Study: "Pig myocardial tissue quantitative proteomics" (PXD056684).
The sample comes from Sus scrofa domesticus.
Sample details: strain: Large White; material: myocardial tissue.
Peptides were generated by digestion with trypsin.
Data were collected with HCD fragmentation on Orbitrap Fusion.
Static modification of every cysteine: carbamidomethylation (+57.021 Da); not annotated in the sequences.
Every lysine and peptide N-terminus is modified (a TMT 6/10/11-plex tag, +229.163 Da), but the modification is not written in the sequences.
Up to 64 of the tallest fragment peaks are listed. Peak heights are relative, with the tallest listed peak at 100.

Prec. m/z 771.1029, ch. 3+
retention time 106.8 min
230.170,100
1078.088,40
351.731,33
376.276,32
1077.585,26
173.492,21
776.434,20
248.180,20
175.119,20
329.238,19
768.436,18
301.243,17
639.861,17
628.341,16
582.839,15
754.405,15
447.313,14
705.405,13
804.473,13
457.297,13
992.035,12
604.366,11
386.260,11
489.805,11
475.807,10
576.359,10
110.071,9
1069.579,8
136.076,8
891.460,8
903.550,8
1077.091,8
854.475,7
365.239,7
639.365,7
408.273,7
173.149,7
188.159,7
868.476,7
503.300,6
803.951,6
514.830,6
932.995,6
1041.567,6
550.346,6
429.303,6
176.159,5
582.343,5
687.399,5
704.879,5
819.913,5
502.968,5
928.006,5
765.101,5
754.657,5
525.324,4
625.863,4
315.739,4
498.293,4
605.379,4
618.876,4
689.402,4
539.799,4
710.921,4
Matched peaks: 376.276 [y1] | 447.313 [y2] | 576.359 [y3] | 776.434 [y5] | 891.460 [y6] | 704.879 [y8²⁺] | 854.475 [y11²⁺] | 928.006 [y12²⁺] | 992.035 [y14²⁺] | 329.238 [b1] | 386.260 [b2] | 457.297 [b3] | 604.366 [b4] | 903.550 [b7] | 710.921 [b9²⁺] | 768.436 [b10²⁺] | 803.951 [b11²⁺] | 868.476 [b12²⁺] | 932.995 [b13²⁺] | 687.399 [b5-H2O] | 301.243 [a1] | 429.303 [a3] | 765.101 [prec-H2O³⁺] | 230.170 [whole tag]
Candidate sequences: {"VGAFTVVCKDAEEAK": 0.99}
Modifications: only the fixed ones
Elemental formula: C94[13C]12H174N21[15N]3O30S
Monoisotopic mass: 2310.2862 Da
Share of listed intensity explained: 45%
Bond coverage: 11 of 14
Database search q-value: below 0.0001